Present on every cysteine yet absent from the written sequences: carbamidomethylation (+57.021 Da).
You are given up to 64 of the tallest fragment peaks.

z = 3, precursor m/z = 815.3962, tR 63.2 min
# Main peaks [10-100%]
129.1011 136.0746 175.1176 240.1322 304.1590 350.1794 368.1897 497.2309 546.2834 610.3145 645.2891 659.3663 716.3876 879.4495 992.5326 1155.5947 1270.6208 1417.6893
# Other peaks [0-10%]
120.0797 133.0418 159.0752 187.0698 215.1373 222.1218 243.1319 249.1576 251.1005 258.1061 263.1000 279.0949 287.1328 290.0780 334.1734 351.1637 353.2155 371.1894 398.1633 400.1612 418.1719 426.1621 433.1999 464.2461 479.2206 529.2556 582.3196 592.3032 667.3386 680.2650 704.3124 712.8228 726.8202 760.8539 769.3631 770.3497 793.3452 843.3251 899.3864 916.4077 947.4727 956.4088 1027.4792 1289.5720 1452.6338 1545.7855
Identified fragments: 175.1176 y1 +R | 304.1590 y2 +E | 433.1999 y3 +E | 546.2834 y4 +L | 659.3663 y5 +I | 716.3876 y6 +G | 879.4495 y7 +Y | 992.5326 y8 +L | 1155.5947 y9 +Y | 1270.6208 y10 +D | 1417.6893 y11 +F | 1545.7855 y12 +K | 240.1322 b2 +(pyro)-QK | 368.1897 b3 +Q | 497.2309 b4 +E | 610.3145 b5 +L | 770.3497 b6 +C | 899.3864 b7 +E | 1027.4792 b8 +K | 1289.5720 b10 +FD | 645.2891 b10++ | 1452.6338 b11 +Y | 726.8202 b11++ | 287.1328 y2-NH3 | 529.2556 y4-NH3 | 222.1218 b2-H2O | 350.1794 b3-H2O | 351.1637 b3-NH3 | 479.2206 b4-H2O | 592.3032 b5-H2O | 582.3196 a5 | 215.1373 internal-EL-CO | 243.1319 internal-EL | 251.1005 internal-DY-CO | 258.1061 internal-QE | 263.1000 internal-FD | 279.0949 internal-DY | 290.0780 internal-CE | 334.1734 internal-LYG | 371.1894 internal-QEL | 400.1612 internal-CEK-H2O | 418.1719 internal-CEK | 426.1621 internal-FDY | 120.0797 imm F | 133.0418 imm C(cam) | 136.0746 imm Y
Rank 1: (pyro)-QKQELCEKFDYLYGILEER
Est. probability: 0.99
Runners-up: none
PTMs: cyclisation to pyroglutamate on the N-terminus
Theoretical neutral mass: 2443.1730 Da
Error: -2.5 ppm
Share of listed intensity explained: 84%
Protein match: Tripartite motif-containing protein 55 (TRIM55, Q9BYV6)
Protein's organism: Homo sapiens
Residues whose order the peaks leave open: Q1-K2

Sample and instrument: Source species: Homo sapiens. Sample details: clinical group: histologically normal; time: fetal; material: heart; extract: basic reversed-phase peptide fractionation; method: basic reversed-phase fractionation, LTQ Orbitrap Elite; fraction: 12. Digested with trypsin. Acquired with HCD fragmentation.